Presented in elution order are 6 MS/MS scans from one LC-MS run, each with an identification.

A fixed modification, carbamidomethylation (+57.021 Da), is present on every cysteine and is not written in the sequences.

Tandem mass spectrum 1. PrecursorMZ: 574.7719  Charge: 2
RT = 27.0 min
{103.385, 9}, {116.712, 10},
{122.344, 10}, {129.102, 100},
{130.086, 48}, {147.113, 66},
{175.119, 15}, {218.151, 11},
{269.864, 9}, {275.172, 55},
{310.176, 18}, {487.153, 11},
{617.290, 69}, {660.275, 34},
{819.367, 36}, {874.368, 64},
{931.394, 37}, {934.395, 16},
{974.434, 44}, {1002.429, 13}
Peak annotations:
y1+ +K 147.113
y2+ +A 218.151
y3+ +G 275.172
b5+ 660.275
b7+ +VD 874.368
b8+ +G 931.394
b9+ +A 1002.429
y1-H2O+ 129.102
y1-NH3+ 130.086
a9+ 974.434
Likeliest peptide: ICRDDVDGAK
Probability: 90%
Formula: C45H77N15O18S
Calculated monoisotopic mass: 1147.5292 Da
Precursor error: +0.1 ppm
Explained intensity: 70%
Bond coverage: 4 of 9
Order not shown by the fragments: I1-D5, V6-D7

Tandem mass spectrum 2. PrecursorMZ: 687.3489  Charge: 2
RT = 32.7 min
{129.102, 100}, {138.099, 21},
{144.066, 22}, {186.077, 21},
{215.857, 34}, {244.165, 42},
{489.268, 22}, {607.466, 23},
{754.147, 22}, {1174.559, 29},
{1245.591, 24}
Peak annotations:
y2+ +PK 244.165
y5+ +GST 489.268
y11+ 1174.559
y12+ +A 1245.591
y1-H2O+ 129.102
Likeliest peptide: KAENVEVDGSTPK
Probability: 90%
Formula: C57H96N16O23
Calculated monoisotopic mass: 1372.6834 Da
Precursor error: -0.1 ppm
Explained intensity: 60%
Bond coverage: 4 of 12
Order not shown by the fragments: E3-D8, G9-T11, P12-K13

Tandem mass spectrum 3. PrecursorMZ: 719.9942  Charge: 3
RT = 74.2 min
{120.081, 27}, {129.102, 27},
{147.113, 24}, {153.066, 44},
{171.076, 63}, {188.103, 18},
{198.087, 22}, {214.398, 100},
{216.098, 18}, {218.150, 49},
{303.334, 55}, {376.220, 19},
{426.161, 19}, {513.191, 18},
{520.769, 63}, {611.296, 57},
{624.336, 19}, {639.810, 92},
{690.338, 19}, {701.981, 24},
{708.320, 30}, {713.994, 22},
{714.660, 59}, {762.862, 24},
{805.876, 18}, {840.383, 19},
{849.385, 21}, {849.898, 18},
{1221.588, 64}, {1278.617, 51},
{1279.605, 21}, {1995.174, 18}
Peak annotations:
y1+ +K 147.113
y2+ +A 218.150
y4+ +GT 376.220
y6+ +TF 624.336
y11+ 1221.588
y11++ 611.296
y12+ +G 1278.617
y12++ 639.810
y13++ +T 690.338
y16++ +SSG 805.876
y17++ +S 849.385
b2+ +QS 216.098
y1-H2O+ 129.102
y17-H2O++ 840.383
b2-H2O+ 198.087
a2+ 188.103
p-H2O+++ 713.994
imm F 120.081
Likeliest peptide: QSGSTSSSGTGPTFDHTFGTAK
Probability: 90%
Formula: C90H136N26O36
Calculated monoisotopic mass: 2156.9611 Da
Precursor error: -0.1 ppm
Explained intensity: 51%
Bond coverage: 10 of 21
Order not shown by the fragments: Q1-S2, G3-T5, S7-G9, P12-H16, T17-F18, G19-T20

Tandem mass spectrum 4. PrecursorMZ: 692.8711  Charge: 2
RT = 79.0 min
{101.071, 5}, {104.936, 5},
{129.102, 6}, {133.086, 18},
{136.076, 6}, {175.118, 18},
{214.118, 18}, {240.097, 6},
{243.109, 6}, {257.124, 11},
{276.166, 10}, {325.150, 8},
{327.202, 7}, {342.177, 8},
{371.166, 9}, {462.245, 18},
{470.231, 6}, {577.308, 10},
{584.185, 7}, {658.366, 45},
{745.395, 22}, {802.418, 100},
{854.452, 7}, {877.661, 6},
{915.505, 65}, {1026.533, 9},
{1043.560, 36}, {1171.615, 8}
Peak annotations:
y1+ +R 175.118
y2+ +T 276.166
y3+ +W 462.245
y5+ +PV 658.366
y6+ +S 745.395
y7+ +G 802.418
y8+ +L 915.505
y9+ +Q 1043.560
y10+ +Q 1171.615
b2+ +VN 214.118
b3+ +Q 342.177
b4+ +Q 470.231
y9-NH3+ 1026.533
y10-H2O++ 577.308
b3-NH3+ 325.150
int. NQ 243.109
int. QQ 257.124
int. NQQ 371.166
imm Q 101.071
Likeliest peptide: VNQQLGSPVWTR
Probability: 99%
Formula: C61H97N19O18
Calculated monoisotopic mass: 1383.7259 Da
Precursor error: +1.3 ppm
Explained intensity: 86%
Bond coverage: 9 of 11
Order not shown by the fragments: V1-N2, P8-V9

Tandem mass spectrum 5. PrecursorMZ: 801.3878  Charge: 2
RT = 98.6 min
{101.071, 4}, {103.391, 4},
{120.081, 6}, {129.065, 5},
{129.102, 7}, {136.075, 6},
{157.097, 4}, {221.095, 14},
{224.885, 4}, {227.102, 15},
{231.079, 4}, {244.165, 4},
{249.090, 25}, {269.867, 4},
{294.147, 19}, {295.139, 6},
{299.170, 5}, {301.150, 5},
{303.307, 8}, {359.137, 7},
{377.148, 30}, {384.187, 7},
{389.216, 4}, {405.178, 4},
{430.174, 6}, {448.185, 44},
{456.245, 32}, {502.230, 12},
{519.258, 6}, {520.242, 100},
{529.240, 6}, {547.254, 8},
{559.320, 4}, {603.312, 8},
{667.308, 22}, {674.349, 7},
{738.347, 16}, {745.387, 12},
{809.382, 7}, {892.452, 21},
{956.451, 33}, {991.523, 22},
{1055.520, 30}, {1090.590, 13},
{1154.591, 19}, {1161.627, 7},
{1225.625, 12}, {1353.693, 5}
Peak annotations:
y2+ +M[+15.9949]K 294.147
y4+ +PE 520.242
y5+ +F 667.308
y6+ +A 738.347
y7+ +A 809.382
y8+ +F 956.451
y9+ +V 1055.520
y10+ +V 1154.591
y11+ +A 1225.625
y12+ +Q 1353.693
b2+ +M[+15.9949]T 249.090
b3+ +Q 377.148
b4+ +A 448.185
b5+ +V 547.254
y1-H2O+ 129.102
y3-H2O+ 405.178
y4-CH4SO+ 456.245
y4-H2O+ 502.230
y5-CH4SO+ 603.312
y6-CH4SO+ 674.349
y7-CH4SO+ 745.387
y8-CH4SO+ 892.452
y9-CH4SO+ 991.523
y9-H2O++ 519.258
y10-CH4SO+ 1090.590
y11-CH4SO+ 1161.627
b2-H2O+ 231.079
b3-H2O+ 359.137
b4-CH4SO+ 384.187
b4-H2O+ 430.174
b5-H2O+ 529.240
a2+ 221.095
int. PE 227.102
int. QAV 299.170
int. TQA 301.150
int. VFAA 389.216
imm Q 101.071
imm F 120.081
Likeliest peptide: M[+15.9949]TQAVVFAAFPEM[+15.9949]K
Probability: 99%
Formula: C72H112N16O21S2
Calculated monoisotopic mass: 1600.7629 Da
Precursor error: -1.2 ppm
Explained intensity: 93%
Bond coverage: 10 of 13
Order not shown by the fragments: M1-T2, P11-E12, M13-K14

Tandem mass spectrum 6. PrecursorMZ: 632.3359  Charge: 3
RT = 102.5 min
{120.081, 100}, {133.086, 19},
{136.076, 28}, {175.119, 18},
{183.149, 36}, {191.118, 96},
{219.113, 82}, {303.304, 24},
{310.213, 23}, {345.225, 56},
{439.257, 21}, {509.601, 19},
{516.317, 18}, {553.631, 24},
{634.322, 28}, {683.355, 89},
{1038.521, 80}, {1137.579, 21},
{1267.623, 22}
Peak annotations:
y1+ +R 175.119
y3+ +IG 345.225
y9+ 1038.521
y10+ +V 1137.579
y12++ +VE 683.355
b2+ +AF 219.113
a2+ 191.118
int. PIV 310.213
int. PIVE 439.257
imm F 120.081
imm Y 136.076
Likeliest peptide: AFTPIVEVYATDKDIGR
Probability: 90%
Formula: C86H135N21O27
Calculated monoisotopic mass: 1893.9836 Da
Precursor error: +1.2 ppm
Explained intensity: 76%
Bond coverage: 6 of 16
Order not shown by the fragments: A1-F2, T3-I5, V6-E7, Y9-D14, I15-G16

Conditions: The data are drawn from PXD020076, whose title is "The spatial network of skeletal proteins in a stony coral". Sample species: Stylophora pistillata. The study maps spatial protein–protein interactions among the organic matrix proteins embedded in the skeleton of the stony coral Stylophora pistillata. Cleaned, powdered skeleton was chemically cross-linked with BS3, then decalcified in EDTA, giving EDTA-soluble and EDTA-insoluble protein fractions. Cross-linked peptides were identified by tandem mass spectrometry to build interaction networks. Protease used: trypsin. The peptides were measured on Q Exactive HF.